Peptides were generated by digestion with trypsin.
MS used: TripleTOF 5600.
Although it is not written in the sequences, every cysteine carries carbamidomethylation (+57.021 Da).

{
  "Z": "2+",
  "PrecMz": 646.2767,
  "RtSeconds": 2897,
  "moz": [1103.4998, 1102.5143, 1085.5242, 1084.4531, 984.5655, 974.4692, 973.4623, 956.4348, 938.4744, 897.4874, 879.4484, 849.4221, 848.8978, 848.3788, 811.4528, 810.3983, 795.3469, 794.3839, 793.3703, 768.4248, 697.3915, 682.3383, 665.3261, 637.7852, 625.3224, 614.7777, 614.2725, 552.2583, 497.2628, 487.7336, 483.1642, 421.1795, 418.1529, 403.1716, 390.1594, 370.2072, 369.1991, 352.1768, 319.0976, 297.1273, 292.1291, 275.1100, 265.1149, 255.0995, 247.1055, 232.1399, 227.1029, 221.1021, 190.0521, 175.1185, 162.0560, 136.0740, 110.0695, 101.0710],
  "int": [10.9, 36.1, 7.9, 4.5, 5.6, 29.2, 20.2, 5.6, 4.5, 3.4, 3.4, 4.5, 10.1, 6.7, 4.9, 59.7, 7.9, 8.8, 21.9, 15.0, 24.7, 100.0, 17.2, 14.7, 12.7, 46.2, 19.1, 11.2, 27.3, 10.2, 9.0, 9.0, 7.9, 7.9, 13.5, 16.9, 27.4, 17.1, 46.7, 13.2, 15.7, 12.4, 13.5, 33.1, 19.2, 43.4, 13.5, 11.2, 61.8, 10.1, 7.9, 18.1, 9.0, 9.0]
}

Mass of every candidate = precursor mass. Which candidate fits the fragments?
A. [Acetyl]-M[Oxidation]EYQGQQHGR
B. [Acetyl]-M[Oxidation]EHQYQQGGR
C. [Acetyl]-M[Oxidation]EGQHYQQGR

[Acetyl]-M[Oxidation]EYQGQQHGR, listed as A. Ion matches (b and y): 11 for A, 6 for B and 6 for C.

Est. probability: 99%
Matched peaks:
* 101.0710 = immonium Q
* 110.0695 = immonium H
* 136.0740 = immonium Y
* 162.0560 = a1
* 175.1185 = y1
* 190.0521 = b1
* 232.1399 = y2
* 255.0995 = b2-CH4SO
* 292.1291 = internal YQ
* 319.0976 = b2
* 352.1768 = y3-NH3
* 369.1991 = y3
* 497.2628 = y4
* 625.3224 = y5
* 682.3383 = y6
* 793.3703 = y7-NH3
* 810.3983 = y7
* 956.4348 = y8-NH3
* 973.4623 = y8
* 1102.5143 = y9